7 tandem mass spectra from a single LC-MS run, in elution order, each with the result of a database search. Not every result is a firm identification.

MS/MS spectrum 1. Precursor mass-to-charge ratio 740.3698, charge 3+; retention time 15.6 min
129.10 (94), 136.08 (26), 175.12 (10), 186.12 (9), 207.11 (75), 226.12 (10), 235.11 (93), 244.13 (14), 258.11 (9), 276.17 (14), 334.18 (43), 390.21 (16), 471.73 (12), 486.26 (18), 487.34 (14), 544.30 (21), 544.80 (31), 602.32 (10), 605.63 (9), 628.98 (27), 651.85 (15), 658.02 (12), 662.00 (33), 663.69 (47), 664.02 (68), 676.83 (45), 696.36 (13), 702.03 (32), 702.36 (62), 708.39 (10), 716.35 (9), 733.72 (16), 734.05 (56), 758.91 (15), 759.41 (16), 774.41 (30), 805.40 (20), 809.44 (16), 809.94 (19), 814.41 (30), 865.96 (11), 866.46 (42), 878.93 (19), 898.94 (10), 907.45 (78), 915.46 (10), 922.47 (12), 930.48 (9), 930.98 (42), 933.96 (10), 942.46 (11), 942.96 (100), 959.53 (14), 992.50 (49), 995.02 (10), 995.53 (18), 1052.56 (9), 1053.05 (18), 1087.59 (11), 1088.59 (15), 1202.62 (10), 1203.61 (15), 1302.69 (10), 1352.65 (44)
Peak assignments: 129.10 (y1-H2O), 136.08 (immonium Y), 186.12 (y2-H2O), 207.11 (a2), 235.11 (b2), 258.11 (internal-AGE), 276.17 (internal-FK), 334.18 (b3), 390.21 (y3), 471.73 (y8²⁺), 628.98 (y18³⁺), 662.00 (y19³⁺), 676.83 (y13²⁺), 716.35 (y20³⁺), 805.40 (y7), 814.41 (y15²⁺), 878.93 (y16²⁺), 898.94 (y17-NH3²⁺), 907.45 (y17²⁺), 933.96 (y18-H2O²⁺), 942.46 (y8), 942.96 (y18²⁺), 992.50 (y19²⁺), 1352.65 (y13)
Interpretation: AYVAGEFKPNAGAHSGRDWGK selected as M+1
How sure: 0.90
Modified residues: none | Chemical formula: C99H144N30O29 | Protein match: Sulfite reductase, dissimilatory-type subunit alpha (dsvA, P45574) | Measured neutral mass: 2218.088 Da (M+1 peak)

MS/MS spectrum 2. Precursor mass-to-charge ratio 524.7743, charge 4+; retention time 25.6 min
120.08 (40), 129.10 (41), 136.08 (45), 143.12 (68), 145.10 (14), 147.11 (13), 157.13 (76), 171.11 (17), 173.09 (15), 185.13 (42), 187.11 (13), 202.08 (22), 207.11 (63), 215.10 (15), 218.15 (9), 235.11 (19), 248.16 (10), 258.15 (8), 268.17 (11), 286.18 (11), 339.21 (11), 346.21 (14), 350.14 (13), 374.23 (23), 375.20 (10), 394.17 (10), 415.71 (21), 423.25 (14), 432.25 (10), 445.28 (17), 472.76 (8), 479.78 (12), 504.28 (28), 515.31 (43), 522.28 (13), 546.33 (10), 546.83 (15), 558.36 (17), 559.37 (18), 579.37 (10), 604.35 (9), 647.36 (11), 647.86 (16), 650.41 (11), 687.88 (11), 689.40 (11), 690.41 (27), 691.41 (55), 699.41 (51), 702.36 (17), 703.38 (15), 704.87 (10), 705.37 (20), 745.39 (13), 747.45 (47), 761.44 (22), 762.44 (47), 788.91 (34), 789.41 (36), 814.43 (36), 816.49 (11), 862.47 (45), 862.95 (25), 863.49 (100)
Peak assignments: 120.08 (immonium F), 129.10 (y1-H2O), 136.08 (immonium Y), 143.12 (a2), 147.11 (y1), 171.11 (b2), 258.15 (b3), 350.14 (internal-FSD), 374.23 (y6²⁺), 579.37 (y4), 650.41 (y5), 687.88 (y11²⁺), 745.39 (y12²⁺), 747.45 (y6), 788.91 (y13²⁺), 789.41 (y13²⁺ 13C)
Interpretation: GLSNFSDEDRNIPAYLRK selected as M+1
How sure: 0.95
Modified residues: none | Chemical formula: C91H143N27O30 | Protein match: Cell division protein FtsZ (ftsZ, Q728V3) | Measured neutral mass: 2095.068 Da (M+1 peak)

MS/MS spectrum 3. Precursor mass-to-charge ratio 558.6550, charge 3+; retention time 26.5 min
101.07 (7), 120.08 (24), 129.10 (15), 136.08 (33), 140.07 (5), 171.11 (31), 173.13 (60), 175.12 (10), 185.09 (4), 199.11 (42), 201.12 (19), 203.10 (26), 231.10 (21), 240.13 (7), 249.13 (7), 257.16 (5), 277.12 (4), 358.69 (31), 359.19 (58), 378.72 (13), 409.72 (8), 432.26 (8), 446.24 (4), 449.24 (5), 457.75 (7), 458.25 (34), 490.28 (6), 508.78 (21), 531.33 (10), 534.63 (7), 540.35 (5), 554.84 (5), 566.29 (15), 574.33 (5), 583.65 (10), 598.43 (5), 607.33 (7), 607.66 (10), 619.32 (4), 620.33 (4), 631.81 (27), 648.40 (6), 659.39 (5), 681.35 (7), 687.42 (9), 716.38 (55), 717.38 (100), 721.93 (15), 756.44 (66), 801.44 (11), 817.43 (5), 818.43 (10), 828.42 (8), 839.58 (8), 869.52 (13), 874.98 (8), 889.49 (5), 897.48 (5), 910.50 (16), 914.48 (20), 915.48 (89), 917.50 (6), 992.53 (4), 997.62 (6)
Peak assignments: 101.07 (immonium Q), 120.08 (immonium F), 175.12 (y1), 203.10 (a2), 231.10 (b2), 257.16 (y2-NH3), 378.72 (y7²⁺), 432.26 (y4), 446.24 (internal-FGIQ), 531.33 (y5), 554.84 (y10-NH3²⁺), 648.40 (y12²⁺), 659.39 (y6), 721.93 (y13²⁺), 756.44 (y7), 869.52 (y8), 997.62 (y9)
Interpretation: TEFGIQKIPQVGTVR selected as M+1
How sure: 0.99
Modified residues: none | Chemical formula: C75H125N21O22 | Protein match: UDP-3-O-acylglucosamine N-acyltransferase (lpxD, Q729I2) | Measured neutral mass: 1672.943 Da (M+1 peak)

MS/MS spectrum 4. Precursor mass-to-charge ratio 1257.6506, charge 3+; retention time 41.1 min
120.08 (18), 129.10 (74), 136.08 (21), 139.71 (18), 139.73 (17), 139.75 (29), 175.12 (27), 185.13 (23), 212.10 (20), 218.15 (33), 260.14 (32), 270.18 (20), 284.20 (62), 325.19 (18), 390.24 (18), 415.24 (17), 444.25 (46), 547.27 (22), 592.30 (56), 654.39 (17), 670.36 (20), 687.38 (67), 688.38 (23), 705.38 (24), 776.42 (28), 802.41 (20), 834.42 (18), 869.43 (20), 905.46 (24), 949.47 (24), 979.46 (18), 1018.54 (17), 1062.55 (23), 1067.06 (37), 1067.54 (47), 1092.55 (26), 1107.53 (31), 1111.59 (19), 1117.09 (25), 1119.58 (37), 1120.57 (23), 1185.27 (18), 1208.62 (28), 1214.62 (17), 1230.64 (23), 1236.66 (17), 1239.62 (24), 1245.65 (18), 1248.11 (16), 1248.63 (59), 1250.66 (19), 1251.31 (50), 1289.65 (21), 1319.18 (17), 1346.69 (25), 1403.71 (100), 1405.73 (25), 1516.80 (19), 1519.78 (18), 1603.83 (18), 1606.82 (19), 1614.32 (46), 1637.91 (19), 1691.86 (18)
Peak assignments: 120.08 (immonium F), 175.12 (y1), 185.13 (b2), 284.20 (b3), 415.24 (b4), 670.36 (b12²⁺), 834.42 (y7), 1018.54 (y9), 1067.54 (y19²⁺), 1245.65 (y11), 1403.71 (b26-H2O²⁺), 1637.91 (b15)
Interpretation: ALVMKPIETQLDAQVP(+15.99)N(+0.98)LAFAEENIAIKDDLMGR
How sure: 0.45
Also possible: ALVM(+15.99)KPIETQLDAQVPN(+0.98)LAFAEENIAIKDDLMGR - 0.05
These differ only in where the modification sits.
Measured neutral mass: 3769.930 Da

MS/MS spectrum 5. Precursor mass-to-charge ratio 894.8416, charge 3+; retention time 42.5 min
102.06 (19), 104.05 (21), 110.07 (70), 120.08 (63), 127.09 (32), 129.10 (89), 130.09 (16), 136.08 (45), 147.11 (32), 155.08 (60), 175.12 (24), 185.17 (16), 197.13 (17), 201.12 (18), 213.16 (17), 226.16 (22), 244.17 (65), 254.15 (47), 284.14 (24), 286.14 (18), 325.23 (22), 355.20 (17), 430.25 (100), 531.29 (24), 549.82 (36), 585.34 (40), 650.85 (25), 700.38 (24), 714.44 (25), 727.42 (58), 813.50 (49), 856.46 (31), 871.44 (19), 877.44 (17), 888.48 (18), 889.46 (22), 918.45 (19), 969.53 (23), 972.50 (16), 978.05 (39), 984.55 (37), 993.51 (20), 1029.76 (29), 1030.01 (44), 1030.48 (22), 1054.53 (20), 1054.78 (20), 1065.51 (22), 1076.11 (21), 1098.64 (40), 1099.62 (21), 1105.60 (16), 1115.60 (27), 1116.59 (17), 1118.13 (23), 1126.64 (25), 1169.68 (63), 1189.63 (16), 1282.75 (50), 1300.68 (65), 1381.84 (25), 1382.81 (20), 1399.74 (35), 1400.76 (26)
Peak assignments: 102.06 (immonium E), 104.05 (immonium M), 120.08 (immonium F), 129.10 (y1-H2O), 130.09 (y1-NH3), 147.11 (y1), 185.17 (internal-VL-CO), 197.13 (internal-PV), 201.12 (internal-VT), 213.16 (internal-VL), 284.14 (internal-PW), 286.14 (internal-LGD), 355.20 (y6-H2O²⁺), 430.25 (y3), 531.29 (y4), 549.82 (b10²⁺), 585.34 (b11²⁺), 650.85 (y11²⁺), 700.38 (y12²⁺), 714.44 (b6), 727.42 (y6), 813.50 (b7), 856.46 (y7), 888.48 (p-H2O³⁺), 969.53 (b18-NH3²⁺), 978.05 (b18²⁺), 984.55 (y8), 1076.11 (b20²⁺), 1098.64 (b10), 1115.60 (y9), 1118.13 (b21-NH3²⁺), 1126.64 (b21²⁺), 1169.68 (b11), 1282.75 (b12), 1300.68 (y11), 1381.84 (b13), 1399.74 (y12)
Interpretation: FRTPVLVLGDAIVGQMKEPVTPWK selected as M+1
How sure: 0.98
Modified residues: none | Chemical formula: C125H201N31O32S | Protein match: Pyruvate flavodoxin/ferredoxin oxidoreductase, thiamine diP-binding domain protein (DVU_3349, Q725S5) | Measured neutral mass: 2681.503 Da (M+1 peak)

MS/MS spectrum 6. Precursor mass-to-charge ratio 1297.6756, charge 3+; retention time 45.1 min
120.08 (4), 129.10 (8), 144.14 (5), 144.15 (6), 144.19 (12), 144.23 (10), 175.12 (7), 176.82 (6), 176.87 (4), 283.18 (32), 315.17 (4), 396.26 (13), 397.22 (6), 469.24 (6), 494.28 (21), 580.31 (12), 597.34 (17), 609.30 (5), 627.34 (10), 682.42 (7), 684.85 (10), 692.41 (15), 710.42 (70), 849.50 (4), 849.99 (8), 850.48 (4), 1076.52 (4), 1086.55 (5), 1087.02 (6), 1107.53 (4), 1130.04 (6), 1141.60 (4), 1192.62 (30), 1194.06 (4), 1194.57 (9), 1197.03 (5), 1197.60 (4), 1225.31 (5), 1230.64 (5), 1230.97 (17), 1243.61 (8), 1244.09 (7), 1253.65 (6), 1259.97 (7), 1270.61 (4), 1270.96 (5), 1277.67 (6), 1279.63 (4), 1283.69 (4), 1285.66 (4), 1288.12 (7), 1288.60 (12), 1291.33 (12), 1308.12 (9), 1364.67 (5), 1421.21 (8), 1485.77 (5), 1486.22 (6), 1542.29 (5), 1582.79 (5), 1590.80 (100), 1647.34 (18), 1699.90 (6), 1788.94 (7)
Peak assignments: 120.08 (immonium F), 175.12 (y1), 283.18 (internal-PGK), 315.17 (b3), 396.26 (internal-PGKI), 469.24 (b5), 494.28 (y4), 580.31 (b6-NH3), 597.34 (b6), 609.30 (y5), 627.34 (y10²⁺), 684.85 (y11²⁺), 692.41 (b7-H2O), 710.42 (b7), 1130.04 (y19²⁺), 1192.62 (y31³⁺), 1194.06 (y20²⁺), 1194.57 (y20²⁺ 13C), 1230.64 (y32³⁺), 1230.97 (y32³⁺ 13C), 1243.61 (y21²⁺), 1253.65 (y10), 1291.33 (p-H2O³⁺), 1308.12 (y22²⁺), 1364.67 (y23²⁺), 1421.21 (y24²⁺), 1542.29 (y26²⁺), 1590.80 (y27²⁺), 1647.34 (y28²⁺)
Interpretation: LSNPGKIPLELIEVQSGPYLEEDDIVRFEDVYGR selected as M+1
How sure: 0.90
Modified residues: none | Chemical formula: C175H273N43O57 | Protein match: mannose-1-phosphate guanylyltransferase (DVU_0697, Q72E81) | Measured neutral mass: 3890.005 Da (M+1 peak)

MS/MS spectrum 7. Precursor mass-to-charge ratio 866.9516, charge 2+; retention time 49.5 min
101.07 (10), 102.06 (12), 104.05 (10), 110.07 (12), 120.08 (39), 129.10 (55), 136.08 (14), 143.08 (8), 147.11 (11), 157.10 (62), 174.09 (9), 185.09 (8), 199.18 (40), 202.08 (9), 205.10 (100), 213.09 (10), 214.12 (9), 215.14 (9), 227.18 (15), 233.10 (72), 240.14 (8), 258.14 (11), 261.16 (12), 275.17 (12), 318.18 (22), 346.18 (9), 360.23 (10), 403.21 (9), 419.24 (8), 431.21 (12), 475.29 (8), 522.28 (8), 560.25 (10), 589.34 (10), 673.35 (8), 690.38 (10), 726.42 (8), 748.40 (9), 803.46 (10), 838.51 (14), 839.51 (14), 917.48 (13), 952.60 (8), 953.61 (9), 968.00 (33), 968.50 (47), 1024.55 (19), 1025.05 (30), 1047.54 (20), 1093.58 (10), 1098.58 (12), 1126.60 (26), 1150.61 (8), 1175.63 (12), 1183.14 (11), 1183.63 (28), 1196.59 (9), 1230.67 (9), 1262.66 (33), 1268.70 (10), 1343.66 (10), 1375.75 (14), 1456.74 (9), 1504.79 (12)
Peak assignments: 101.07 (immonium Q), 102.06 (immonium E), 129.10 (y1-H2O), 147.11 (y1), 258.14 (y2-NH3), 275.17 (y2), 475.29 (y4), 589.34 (y5), 673.35 (y6-NH3), 690.38 (y6), 803.46 (y7), 1047.54 (y9), 1175.63 (y10), 1262.66 (y11), 1375.75 (y12), 1504.79 (y13)
Interpretation: DIEISKEDLTNSLQK
How sure: 0.99
Modified residues: none | Chemical formula: C73H125N19O29 | Protein match: Glutamate N-acetyltransferase (argJ, P62065) | Measured neutral mass: 1731.889 Da

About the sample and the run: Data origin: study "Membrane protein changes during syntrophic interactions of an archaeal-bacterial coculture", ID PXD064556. The study's record names Nitratidesulfovibrio vulgaris str. Hildenborough and Methanococcus maripaludis S2. Recorded for this sample: material: whole cells; medium: CCMA medium, anaerobic, 37 °C; time: stationary phase. The protein sample was treated with trypsin for digestion. Which instrument and fragmentation? Orbitrap Exploris 480 and HCD.